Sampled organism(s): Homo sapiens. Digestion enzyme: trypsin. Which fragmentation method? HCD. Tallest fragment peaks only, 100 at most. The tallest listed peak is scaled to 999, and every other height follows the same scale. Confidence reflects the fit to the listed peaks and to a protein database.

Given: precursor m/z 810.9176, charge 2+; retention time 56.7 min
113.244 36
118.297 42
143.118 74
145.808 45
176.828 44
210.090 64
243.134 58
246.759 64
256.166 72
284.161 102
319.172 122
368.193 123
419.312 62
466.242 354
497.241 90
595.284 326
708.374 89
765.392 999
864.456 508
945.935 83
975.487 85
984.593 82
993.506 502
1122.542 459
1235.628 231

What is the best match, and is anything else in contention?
{"GLSGALQ(deam)EVGIEFSGR": 0.99}

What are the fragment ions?
* 143.118 = a2
* 243.134 = internal LQ(deam)
* 319.172 = y3
* 368.193 = b5-H2O
* 466.242 = y4
* 595.284 = y5
* 708.374 = y6
* 765.392 = y7
* 864.456 = y8
* 975.487 = y9-H2O
* 993.506 = y9
* 1122.542 = y10
* 1235.628 = y11